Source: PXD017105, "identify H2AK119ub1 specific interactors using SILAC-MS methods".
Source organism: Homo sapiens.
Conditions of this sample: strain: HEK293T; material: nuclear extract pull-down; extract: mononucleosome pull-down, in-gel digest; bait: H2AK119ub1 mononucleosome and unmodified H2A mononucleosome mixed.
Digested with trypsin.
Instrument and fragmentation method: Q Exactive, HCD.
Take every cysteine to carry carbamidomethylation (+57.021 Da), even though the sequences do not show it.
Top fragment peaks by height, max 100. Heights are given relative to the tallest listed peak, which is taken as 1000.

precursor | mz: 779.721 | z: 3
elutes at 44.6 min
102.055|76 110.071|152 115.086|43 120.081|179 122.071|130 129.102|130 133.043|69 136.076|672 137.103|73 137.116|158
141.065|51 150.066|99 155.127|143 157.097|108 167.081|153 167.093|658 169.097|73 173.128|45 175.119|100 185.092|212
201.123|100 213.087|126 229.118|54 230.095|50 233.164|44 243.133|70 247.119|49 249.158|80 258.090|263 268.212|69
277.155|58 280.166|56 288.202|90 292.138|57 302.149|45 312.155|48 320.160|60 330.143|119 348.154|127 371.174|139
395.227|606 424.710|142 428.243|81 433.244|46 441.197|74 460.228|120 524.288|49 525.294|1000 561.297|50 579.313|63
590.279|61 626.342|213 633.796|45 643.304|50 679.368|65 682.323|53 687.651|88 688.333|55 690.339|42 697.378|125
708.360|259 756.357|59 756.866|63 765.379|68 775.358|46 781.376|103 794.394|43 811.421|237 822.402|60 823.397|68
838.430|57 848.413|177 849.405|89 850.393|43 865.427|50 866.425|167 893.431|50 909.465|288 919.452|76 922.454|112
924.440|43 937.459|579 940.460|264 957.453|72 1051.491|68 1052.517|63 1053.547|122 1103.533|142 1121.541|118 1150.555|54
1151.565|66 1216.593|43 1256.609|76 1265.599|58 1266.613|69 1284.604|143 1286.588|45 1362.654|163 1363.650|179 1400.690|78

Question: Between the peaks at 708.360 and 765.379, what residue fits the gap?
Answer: For a gap of 57.019, the match is glycine (G), with residue mass 57.021.

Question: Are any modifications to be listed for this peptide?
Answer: Yes, the peptide carries a heavy SILAC label on R1 and a heavy SILAC label on K21.

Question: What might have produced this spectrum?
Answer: R(+10)LDPSEGTAPSYLENATPCIK(+8) [almost certain, 99%]

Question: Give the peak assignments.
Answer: immonium E at 102.06, immonium C(cam) at 133.04, immonium Y at 136.08, y1-H2O at 137.12, y1 at 155.13, internal PS-CO at 157.10, internal PS-H2O at 167.08, internal AP at 169.10, internal PS at 185.09, internal LD-CO at 201.12, internal DP at 213.09, internal LD at 229.12, internal PC-CO at 230.10, internal LE at 243.13, internal YL-CO at 249.16, internal PC at 258.09, y2 at 268.21, internal YL at 277.16, internal PSY-H2O at 330.14, internal PSY at 348.15, internal PCI at 371.17, b3 at 395.23, b8-H2O++ at 424.71, y3 at 428.24, b9-H2O++ at 460.23, y4 at 525.29, b5-H2O at 561.30, b5 at 579.31, internal PSYLE at 590.28, y5 at 626.34, b12-H2O++ at 633.80, y6-H2O at 679.37, b6-H2O at 690.34, y6 at 697.38, b6 at 708.36, b7 at 765.38, y7-NH3 at 794.39, y7 at 811.42, a8 at 838.43, b8-H2O at 848.41, b8-NH3 at 849.41, b8 at 866.43, a9 at 909.47, b9-H2O at 919.45, y8-H2O at 922.45, b9 at 937.46, y8 at 940.46, y9 at 1053.55, b11-H2O at 1103.53, b11 at 1121.54, a12 at 1256.61, b12-H2O at 1266.61, b12 at 1284.60, y12 at 1400.69

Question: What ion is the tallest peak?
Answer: Peak m/z 525.294 -> y4: the last 4 residues (PCIK), charge 1+.

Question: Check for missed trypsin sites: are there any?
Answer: None.

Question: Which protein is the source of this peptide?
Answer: Transcription factor COE3 (EBF3, Q9H4W6), residues 246 to 266.

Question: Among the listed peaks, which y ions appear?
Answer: y1, y2, y3, y4, y5, y6, y7, y8, y9 and y12.